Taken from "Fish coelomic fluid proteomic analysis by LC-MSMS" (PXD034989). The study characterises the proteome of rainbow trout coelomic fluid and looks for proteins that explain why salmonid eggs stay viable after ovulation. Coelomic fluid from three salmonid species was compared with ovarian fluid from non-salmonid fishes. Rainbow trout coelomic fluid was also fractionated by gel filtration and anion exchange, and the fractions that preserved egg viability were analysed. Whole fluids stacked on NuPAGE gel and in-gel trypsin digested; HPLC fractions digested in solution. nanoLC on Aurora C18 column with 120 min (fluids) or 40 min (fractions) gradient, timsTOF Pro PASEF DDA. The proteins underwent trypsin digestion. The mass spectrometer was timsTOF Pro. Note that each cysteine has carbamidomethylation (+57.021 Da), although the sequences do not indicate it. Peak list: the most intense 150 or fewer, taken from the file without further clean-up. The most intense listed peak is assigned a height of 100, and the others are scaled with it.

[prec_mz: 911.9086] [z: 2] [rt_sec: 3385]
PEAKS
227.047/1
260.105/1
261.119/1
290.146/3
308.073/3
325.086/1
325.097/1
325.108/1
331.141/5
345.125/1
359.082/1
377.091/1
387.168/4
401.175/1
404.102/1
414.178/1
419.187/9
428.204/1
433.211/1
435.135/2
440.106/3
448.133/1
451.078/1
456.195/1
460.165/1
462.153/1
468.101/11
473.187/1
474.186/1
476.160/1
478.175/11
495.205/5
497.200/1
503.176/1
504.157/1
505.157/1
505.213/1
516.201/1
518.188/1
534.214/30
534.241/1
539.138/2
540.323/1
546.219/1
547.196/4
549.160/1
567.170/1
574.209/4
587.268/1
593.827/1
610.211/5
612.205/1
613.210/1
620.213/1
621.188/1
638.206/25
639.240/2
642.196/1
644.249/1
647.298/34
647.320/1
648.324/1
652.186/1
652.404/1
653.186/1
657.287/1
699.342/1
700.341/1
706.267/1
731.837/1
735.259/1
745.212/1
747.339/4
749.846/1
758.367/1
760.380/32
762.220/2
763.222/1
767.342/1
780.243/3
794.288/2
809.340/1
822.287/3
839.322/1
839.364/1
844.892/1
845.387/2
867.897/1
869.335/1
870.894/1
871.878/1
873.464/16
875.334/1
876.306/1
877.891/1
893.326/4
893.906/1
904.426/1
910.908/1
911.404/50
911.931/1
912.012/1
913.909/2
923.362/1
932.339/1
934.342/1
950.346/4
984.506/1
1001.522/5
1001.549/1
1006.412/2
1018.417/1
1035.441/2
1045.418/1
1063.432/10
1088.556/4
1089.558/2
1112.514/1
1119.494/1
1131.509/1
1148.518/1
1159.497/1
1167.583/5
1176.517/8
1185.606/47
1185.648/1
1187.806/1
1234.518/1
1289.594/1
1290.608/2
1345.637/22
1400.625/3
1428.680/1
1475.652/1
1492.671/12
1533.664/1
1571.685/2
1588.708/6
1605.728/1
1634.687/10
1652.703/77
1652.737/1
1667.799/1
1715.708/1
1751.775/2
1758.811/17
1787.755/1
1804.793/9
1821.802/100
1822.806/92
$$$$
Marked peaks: 260.105 = internal VC, 290.146 = y2, 308.073 = internal CM(+15.99), 331.141 = b3, 401.175 = y3-H2O, 414.178 = b4-CH4SO, 419.187 = y3, 460.165 = b4-H2O, 468.101 = internal CM(+15.99)C, 473.187 = internal LDED, 478.175 = b4, 516.201 = y4-H2O, 534.214 = y4, 567.170 = internal VCM(+15.99)C, 574.209 = b5-CH4SO, 610.211 = a5, 638.206 = b5, 647.298 = y5, 652.404 = internal PSQLLL, 735.259 = b6, 760.380 = y6, 822.287 = b7, 873.464 = y7, 932.339 = b8-H2O, 950.346 = b8, 1001.522 = y8, 1035.441 = a9, 1045.418 = b9-H2O, 1063.432 = b9, 1088.556 = y9, 1089.558 = y9 M+1, 1112.514 = b10-CH4SO, 1148.518 = a10, 1159.497 = b10-NH3, 1176.517 = b10, 1185.606 = y10, 1289.594 = b11, 1345.637 = y11, 1428.680 = y12-CH4SO, 1475.652 = y12-NH3, 1492.671 = y12, 1533.664 = b13, 1588.708 = y13-CH4SO, 1634.687 = y13-H2O, 1652.703 = y13, 1751.775 = y14, 1822.806 = precursor
Peptide call: AVCM(+15.99)CPSQLLLDEDR 99%
Modified residues: oxidation on M4
Calculated monoisotopic mass: 1821.8059 Da
Error: -1.8 ppm
Intensity explained: 64%
Bond coverage: 13 of 14
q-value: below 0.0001
Measured neutral mass: 1821.803 Da
Order taken from the database: D14-R15